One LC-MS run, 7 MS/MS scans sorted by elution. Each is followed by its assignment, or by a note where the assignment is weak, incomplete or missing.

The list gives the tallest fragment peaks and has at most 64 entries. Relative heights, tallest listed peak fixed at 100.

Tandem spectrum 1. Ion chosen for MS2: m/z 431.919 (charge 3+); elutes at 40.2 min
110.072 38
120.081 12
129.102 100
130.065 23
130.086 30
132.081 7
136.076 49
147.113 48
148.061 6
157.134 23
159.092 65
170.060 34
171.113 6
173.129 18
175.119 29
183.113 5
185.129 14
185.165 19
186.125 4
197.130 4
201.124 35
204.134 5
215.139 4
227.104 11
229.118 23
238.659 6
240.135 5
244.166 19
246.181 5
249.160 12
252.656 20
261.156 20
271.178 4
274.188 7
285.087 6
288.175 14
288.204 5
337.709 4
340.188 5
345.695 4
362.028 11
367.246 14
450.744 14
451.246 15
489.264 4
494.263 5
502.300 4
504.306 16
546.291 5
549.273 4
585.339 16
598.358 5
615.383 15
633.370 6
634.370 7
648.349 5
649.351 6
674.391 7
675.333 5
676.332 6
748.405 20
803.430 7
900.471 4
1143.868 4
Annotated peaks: 147.11: y1, 246.18: y2, 367.25: b3, 504.31: b4, 252.66: b4²⁺, 288.18: b5²⁺, 337.71: b6²⁺, 129.10: y1-H2O, 130.09: y1-NH3, 175.12: b3-H2O²⁺, 110.07: imm(H), 159.09: imm(W)
Peptide matches: {"RPIHAVSTWVK": "good"}
Modified residues: none | Intensity explained: 40% | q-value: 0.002 | Residues the ladder does not order: R1-I3, S7-W9

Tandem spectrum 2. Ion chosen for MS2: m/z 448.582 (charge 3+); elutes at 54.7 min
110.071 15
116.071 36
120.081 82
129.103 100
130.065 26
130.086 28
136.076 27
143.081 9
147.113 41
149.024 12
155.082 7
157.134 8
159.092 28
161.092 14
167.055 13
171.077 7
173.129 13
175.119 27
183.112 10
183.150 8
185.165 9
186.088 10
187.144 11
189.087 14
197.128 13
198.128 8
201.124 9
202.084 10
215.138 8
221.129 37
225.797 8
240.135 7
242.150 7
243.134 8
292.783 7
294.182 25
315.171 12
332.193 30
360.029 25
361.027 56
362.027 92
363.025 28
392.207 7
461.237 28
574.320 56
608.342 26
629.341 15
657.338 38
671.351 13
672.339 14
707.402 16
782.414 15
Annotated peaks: 147.11: y1, 332.19: y3, 461.24: y4, 574.32: y5, 657.34: b6, 129.10: y1-H2O, 130.09: y1-NH3, 315.17: y3-NH3, 629.34: a6, 159.09: imm(W)
Peptide matches: {"KVEGGWILEGQK": "good"}
Modified residues: none | Intensity explained: 32% | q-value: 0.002 | Residues the ladder does not order: K1-W6, G10-Q11

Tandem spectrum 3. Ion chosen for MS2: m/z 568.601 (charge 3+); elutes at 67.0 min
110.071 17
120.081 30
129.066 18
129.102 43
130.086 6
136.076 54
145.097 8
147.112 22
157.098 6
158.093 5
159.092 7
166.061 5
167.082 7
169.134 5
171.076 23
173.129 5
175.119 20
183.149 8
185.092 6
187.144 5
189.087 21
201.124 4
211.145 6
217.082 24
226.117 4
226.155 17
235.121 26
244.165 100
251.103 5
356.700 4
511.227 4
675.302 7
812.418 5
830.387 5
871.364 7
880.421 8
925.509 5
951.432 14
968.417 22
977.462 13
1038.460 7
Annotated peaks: 147.11: y1, 244.17: y2, 830.39: y8, 977.46: y9, 217.08: b2, 129.10: y1-H2O, 130.09: y1-NH3, 226.16: y2-H2O, 235.12: y5-H2O²⁺, 189.09: a2, 129.07: internal-AG, 183.15: internal-LP-CO, 211.15: internal-LP, 511.23: internal-PHFE, 110.07: imm(H), 120.08: imm(F), 136.08: imm(Y)
Peptide matches: {"TDYLPHFEVDAGDPK": "good"}
Modified residues: none | Intensity explained: 68% | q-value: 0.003 | Residues the ladder does not order: T1-D2, Y3-H6, E8-D13

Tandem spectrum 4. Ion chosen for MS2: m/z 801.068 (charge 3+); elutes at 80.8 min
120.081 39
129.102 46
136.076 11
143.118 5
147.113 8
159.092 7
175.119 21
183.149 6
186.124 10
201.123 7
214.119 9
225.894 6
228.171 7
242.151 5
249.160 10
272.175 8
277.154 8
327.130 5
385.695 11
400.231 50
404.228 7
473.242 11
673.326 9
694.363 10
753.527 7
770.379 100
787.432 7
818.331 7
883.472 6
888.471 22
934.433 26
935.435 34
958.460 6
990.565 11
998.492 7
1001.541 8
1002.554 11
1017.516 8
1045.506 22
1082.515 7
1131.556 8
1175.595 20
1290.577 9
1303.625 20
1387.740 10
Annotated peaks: none
Peptide matches: no confident match

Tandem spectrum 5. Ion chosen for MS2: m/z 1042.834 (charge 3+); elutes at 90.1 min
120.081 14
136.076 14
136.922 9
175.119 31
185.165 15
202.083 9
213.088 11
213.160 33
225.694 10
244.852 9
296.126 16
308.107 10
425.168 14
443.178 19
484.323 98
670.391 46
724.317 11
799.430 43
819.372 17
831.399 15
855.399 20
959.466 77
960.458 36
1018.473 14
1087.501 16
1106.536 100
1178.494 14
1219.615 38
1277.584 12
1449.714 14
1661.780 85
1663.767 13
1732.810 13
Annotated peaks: none
Peptide matches: unassigned

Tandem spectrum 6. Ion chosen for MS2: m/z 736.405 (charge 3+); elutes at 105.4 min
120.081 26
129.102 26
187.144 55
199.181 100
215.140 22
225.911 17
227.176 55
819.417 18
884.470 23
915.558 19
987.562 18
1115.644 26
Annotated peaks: 915.56: y8, 1115.64: y10, 819.42: y14²⁺, 227.18: b2, 129.10: y1-H2O, 199.18: a2, 187.14: internal-LT-CO, 215.14: internal-LT
Peptide matches: {"LLTIEYMDLAEQSLQALKK": "tentative"}

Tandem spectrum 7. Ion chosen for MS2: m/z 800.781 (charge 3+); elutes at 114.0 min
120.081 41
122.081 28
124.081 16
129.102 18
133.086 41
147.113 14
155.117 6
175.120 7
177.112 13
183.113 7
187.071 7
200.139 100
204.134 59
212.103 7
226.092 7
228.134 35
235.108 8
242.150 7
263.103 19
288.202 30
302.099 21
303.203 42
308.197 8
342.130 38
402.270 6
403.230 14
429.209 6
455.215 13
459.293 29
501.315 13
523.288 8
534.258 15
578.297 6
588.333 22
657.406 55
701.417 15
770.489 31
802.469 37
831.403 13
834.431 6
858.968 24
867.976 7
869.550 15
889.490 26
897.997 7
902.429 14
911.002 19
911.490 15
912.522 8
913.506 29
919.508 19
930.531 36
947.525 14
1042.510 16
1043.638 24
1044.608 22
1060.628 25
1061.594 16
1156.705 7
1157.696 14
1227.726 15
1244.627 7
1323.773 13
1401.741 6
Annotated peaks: none
Peptide matches: no confident match
Several fragments fit a peptide of similar m/z: NIWANDLAASLALLQTLEGVVGK [z=3] - 147.11: y1, 204.13: y2, 228.13: b2, 303.20: y3, 402.27: y4, 459.29: y5, 588.33: y6, 701.42: y7, 802.47: y8, 930.53: y9, 1227.73: y12

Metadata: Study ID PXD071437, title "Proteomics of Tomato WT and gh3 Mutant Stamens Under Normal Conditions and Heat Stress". The sample was taken from Solanum lycopersicum. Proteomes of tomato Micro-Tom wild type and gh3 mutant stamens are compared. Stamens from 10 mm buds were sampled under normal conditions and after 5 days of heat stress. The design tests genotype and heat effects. Stamens ground, lysed in SDT buffer, FASP tryptic digestion, nano-UPLC coupled to Q Exactive Plus orbitrap mass spectrometer. Conditions of this sample: strain: Micro-Tom; material: stamens from 10 mm floral buds. Proteolysis: trypsin.